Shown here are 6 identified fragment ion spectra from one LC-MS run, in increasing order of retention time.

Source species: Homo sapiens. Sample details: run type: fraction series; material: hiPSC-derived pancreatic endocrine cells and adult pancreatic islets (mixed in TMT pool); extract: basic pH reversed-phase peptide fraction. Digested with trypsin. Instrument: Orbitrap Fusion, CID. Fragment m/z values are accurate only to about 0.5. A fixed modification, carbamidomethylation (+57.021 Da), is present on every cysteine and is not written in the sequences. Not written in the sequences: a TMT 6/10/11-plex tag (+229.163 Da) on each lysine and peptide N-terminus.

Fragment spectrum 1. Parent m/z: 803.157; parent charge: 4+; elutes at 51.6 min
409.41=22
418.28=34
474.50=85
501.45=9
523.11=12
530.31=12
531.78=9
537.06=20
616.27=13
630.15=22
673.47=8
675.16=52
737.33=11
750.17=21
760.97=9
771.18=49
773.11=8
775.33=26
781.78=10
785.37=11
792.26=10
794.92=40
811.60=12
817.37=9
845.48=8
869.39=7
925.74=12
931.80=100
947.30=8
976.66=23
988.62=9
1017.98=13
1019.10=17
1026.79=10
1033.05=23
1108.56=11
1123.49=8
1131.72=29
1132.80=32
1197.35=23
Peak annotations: {"418.28": "y3", "947.30": "y6", "474.50": "y6++", "531.78": "y7++", "675.16": "y10++", "760.97": "y12++", "811.60": "y13++", "976.66": "y16++", "1197.35": "y20++", "817.37": "b3", "409.41": "b3++", "501.45": "b5++", "537.06": "b6++", "630.15": "b7++", "673.47": "b8++", "794.92": "b10++", "845.48": "b11++", "737.33": "y18+++ or b9++", "931.80": "b13++ or b20+++"}
Interpretation: KTEPSAWSQDTGDANTN(+0.98)GKDWGR (very likely)
Intensity explained: 59%
Bonds covered: 11 of 22
Protein: Protein LYRIC (MTDH, Q86UE4)
Location: 316-338
Residues the ladder does not order: K1-E3, P4-S5, Q9-D10, G12-D13, A14-T16, G18-D20, W21-R23

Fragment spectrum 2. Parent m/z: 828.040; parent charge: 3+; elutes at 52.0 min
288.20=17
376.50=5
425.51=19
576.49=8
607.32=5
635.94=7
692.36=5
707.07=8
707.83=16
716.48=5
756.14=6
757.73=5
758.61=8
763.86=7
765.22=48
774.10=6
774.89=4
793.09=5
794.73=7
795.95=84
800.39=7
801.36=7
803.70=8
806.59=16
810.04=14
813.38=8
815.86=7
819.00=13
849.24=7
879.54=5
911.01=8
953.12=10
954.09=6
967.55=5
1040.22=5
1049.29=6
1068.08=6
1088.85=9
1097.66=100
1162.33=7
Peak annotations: {"288.20": "y2", "953.12": "y7", "849.24": "b6", "425.51": "b6++", "576.49": "b9++", "707.83": "b11++", "765.22": "b12++", "911.01": "b14++", "1097.66": "b17++", "1088.85": "b17-NH3++ or b17-H2O++", "954.09": "y7 isotope"}
Interpretation: FRGSGDTSNFDDYEEEDIR as its M+1 isotope (very likely)
Intensity explained: 47%
Bonds covered: 6 of 18
Protein: cAMP-dependent protein kinase catalytic subunit beta (PRKACB, P22694)
Location: 319-337
Residues the ladder does not order: F1-D6, T7-N9, F10-D11, Y13-E14, E15-D17, I18-R19

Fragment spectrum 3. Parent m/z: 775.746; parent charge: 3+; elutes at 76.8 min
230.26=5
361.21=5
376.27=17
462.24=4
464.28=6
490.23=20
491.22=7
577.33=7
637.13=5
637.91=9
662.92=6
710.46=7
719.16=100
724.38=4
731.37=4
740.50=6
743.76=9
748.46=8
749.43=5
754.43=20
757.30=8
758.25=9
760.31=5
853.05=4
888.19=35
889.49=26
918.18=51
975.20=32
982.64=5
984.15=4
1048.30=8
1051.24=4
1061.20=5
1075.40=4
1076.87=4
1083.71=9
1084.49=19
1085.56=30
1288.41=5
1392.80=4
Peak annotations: {"376.27": "y1", "748.46": "y4", "719.16": "y8++", "918.18": "y11++", "982.64": "y12++", "361.21": "b1", "490.23": "b2", "888.19": "b5", "853.05": "b10++", "975.20": "b12++", "731.37": "y4-NH3", "462.24": "a2"}
Interpretation: MEPWDYPAKQEDK as its M+1 isotope (near certain)
Intensity explained: 54%
Bonds covered: 6 of 12
Protein: Small ribosomal subunit protein mS34 (MRPS34, P82930)
Location: 198-210
Residues the ladder does not order: P3-D5, Y6-K9, E11-D12

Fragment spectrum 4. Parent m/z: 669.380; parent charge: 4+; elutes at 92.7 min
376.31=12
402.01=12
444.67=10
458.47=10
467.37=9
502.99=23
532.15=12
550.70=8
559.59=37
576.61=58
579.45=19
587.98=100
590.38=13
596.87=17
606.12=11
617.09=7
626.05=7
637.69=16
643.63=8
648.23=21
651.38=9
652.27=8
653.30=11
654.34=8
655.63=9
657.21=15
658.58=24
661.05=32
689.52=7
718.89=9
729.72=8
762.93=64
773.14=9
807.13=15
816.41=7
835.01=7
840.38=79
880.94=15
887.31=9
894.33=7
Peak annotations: {"376.31": "y1", "590.38": "y3", "689.52": "y4", "807.13": "y13++", "880.94": "y14++", "402.01": "b3++", "458.47": "b4++", "532.15": "b5++", "626.05": "b7++", "894.33": "b12++", "559.59": "a1"}
Interpretation: KSQIFSTASDNQPTVTIK and a sodium ion in place of a proton (+21.982 Da), position not fixed by the fragments (very likely)
Protein: Endoplasmic reticulum chaperone BiP (HSPA5, P11021)
Location: 447-464

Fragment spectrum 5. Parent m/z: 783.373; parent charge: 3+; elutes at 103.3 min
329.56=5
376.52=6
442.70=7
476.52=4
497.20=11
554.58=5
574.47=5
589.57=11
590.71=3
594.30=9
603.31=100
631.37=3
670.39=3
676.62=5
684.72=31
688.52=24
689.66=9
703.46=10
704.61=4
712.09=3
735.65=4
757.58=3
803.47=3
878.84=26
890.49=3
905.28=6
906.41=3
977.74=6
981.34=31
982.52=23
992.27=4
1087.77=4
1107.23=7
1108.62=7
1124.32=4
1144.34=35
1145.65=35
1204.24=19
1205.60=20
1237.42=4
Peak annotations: {"905.28": "y7", "992.27": "y8", "497.20": "y8++", "1107.23": "y9", "1204.24": "y10", "684.72": "y11++", "589.57": "b3", "703.46": "b4", "981.34": "b6", "1144.34": "b7", "878.84": "b13-H2O++", "590.71": "b3 isotope", "704.61": "b4 isotope", "906.41": "y7 isotope", "982.52": "b6 isotope"}
Interpretation: FVINYDYPN(+0.98)SSEDYVHR (very likely)
Intensity explained: 44%
Bonds covered: 7 of 16
Protein: Probable ATP-dependent RNA helicase DDX17 (DDX17, Q92841)
Location: 489-505
Residues the ladder does not order: F1-I3, Y5-D6, S11-R17

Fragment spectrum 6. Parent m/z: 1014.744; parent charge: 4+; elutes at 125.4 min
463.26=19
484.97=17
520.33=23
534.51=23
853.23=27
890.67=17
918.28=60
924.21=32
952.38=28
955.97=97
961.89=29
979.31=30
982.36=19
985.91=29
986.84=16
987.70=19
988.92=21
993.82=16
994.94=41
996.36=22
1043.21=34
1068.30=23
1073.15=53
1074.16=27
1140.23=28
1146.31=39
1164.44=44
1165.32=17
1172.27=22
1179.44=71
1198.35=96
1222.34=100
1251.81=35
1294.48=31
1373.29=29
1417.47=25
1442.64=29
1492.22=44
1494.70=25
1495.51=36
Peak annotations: {"463.26": "y3", "520.33": "y4", "853.23": "y7", "985.91": "y17++", "1373.29": "y25++", "1494.70": "y28++", "484.97": "b7++", "534.51": "b8++", "1043.21": "b19++", "1164.44": "b21++", "1222.34": "b22++", "890.67": "b24+++", "924.21": "b25+++", "1442.64": "b26++", "961.89": "b26+++", "1492.22": "b27++", "994.94": "b27+++", "1068.30": "b29+++", "1146.31": "b31+++", "1179.44": "b32+++", "1198.35": "b33+++", "1251.81": "b34+++", "1294.48": "b35+++"}
Interpretation: GTHTGVWVGVSGSETSEALSRDPETLVGYSM(+15.99)VGCQR as its M+1 isotope (very likely)
Intensity explained: 61%
Bonds covered: 16 of 35
Protein: Fatty acid synthase (FASN, P49327)
Location: 102-137
Residues the ladder does not order: G1-W7, G9-S11, G12-L19, S20-R21, P23-E24, G28-Y29, S30-M31